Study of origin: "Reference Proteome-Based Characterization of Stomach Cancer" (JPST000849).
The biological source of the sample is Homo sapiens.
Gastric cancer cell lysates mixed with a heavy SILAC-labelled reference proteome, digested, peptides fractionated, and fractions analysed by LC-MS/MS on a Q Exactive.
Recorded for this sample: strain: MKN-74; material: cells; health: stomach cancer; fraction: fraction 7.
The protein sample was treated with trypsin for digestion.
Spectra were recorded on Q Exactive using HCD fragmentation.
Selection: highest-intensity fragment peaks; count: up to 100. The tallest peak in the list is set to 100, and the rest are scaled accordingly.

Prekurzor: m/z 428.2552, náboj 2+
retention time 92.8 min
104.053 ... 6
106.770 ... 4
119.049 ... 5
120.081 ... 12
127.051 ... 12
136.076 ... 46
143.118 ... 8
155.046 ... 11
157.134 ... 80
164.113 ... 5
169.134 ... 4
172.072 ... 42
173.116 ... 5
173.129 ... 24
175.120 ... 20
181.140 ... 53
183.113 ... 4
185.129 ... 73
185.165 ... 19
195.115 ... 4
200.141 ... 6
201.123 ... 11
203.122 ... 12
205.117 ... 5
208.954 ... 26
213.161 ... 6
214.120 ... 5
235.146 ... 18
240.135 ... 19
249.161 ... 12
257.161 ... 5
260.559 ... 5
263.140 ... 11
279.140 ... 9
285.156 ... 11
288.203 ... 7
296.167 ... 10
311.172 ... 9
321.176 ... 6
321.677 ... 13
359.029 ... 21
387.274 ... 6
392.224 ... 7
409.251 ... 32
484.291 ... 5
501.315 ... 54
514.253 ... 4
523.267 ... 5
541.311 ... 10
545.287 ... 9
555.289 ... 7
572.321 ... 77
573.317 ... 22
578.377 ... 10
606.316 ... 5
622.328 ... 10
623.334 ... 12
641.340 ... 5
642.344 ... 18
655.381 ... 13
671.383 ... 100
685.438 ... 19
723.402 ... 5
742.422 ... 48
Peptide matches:
* LAVYIDR[Label:13C(6)] - 99%
Modifications: a heavy SILAC label on R7
Elemental formula: C33[13C]6H64N10O11
Organism: Homo sapiens
Residues whose order the peaks leave open: none
Identified fragments:
* 671.38 = y5
* 157.13 = a2
* 572.32 = y4
* 185.13 = b2
* 181.14 = y1
* 742.42 = y6
* 136.08 = immonium Y
* 409.25 = y3
* 235.15 = internal-VY-CO
* 263.14 = internal-VY
* 296.17 = y2
* 279.14 = y2-NH3
* 392.22 = y3-NH3
* 555.29 = y4-NH3
* 164.11 = y1-NH3